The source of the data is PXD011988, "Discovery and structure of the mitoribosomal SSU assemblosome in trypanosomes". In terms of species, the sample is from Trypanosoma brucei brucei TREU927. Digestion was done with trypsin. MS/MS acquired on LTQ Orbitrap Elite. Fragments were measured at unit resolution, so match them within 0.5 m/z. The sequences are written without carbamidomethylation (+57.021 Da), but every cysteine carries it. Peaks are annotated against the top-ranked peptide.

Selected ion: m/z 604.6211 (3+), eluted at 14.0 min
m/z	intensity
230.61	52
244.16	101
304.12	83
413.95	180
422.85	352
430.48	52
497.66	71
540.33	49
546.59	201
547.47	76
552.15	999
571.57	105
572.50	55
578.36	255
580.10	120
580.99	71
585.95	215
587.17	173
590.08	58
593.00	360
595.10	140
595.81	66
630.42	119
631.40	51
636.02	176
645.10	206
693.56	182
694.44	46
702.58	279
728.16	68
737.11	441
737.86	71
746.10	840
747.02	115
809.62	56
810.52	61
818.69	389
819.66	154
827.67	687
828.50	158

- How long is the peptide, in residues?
  The peptide is 15 residues long.

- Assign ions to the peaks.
  * 304.12 = y2 +ER
* 230.61 = y3²⁺ +R
* 422.85 = y6²⁺ +LRD
* 645.10 = y10²⁺
* 430.48 = y10³⁺
* 702.58 = y11²⁺ +D
* 746.10 = y12²⁺ +S
* 827.67 = y13²⁺ +Y
* 552.15 = y13³⁺
* 585.95 = y14³⁺ +T
* 636.02 = y10-H2O²⁺
* 693.56 = y11-H2O²⁺
* 810.52 = b14-H2O²⁺

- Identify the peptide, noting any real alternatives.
  * GTYSDETVDLRDRER, probability 99%